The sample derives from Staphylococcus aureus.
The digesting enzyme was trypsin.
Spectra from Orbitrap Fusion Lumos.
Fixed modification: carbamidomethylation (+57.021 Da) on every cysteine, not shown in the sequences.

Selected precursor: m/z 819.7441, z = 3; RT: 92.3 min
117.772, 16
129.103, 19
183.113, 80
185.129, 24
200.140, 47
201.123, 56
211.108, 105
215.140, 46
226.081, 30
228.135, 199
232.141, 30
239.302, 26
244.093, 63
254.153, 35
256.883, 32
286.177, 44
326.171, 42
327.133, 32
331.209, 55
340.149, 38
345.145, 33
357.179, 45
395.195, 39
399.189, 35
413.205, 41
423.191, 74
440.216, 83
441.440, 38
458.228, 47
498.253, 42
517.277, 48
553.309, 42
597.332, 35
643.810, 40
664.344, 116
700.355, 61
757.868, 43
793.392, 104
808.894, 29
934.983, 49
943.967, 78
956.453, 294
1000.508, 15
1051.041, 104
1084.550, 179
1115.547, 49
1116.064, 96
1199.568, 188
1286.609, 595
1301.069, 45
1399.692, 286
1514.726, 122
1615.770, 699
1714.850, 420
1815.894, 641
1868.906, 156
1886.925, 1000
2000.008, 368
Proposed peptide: LNETIATVTDLSDKYEFGEVGR
Chance of being right: 99%
Also possible: none
Modified residues: none; Elemental formula: C107H169N27O39; Calculated monoisotopic mass: 2456.2071 Da; Precursor mass error: +1.4 ppm; Bonds covered: 18 of 21; Protein's organism: Staphylococcus aureus; Precursor neutral mass: 2456.210 Da; Order not shown by the fragments: L1-N2, G18-E19, G21-R22
Peak identities: 183.113 is internal TV-H2O; 185.129 is internal IA; 200.140 is a2; 201.123 is internal TV; 211.108 is b2-NH3; 215.140 is internal TI; 228.135 is b2; 232.141 is y2; 244.093 is internal NE; 286.177 is internal TIA; 327.133 is internal NET-H2O; 331.209 is y3; 340.149 is b3-NH3; 345.145 is internal NET; 357.179 is b3; 440.216 is b4-H2O; 458.228 is b4; 517.277 is y5; 553.309 is b5-H2O; 643.810 is y11++; 664.344 is y6; 700.355 is y12++; 757.868 is y13++; 793.392 is y7; 943.967 is y17++; 956.453 is y8; 1000.508 is y18++; 1051.041 is y19++; 1084.550 is y9; 1115.547 is y20++; 1199.568 is y10; 1286.609 is y11; 1399.692 is y12; 1514.726 is y13; 1615.770 is y14; 1714.850 is y15; 1815.894 is y16; 1868.906 is y17-H2O; 1886.925 is y17; 2000.008 is y18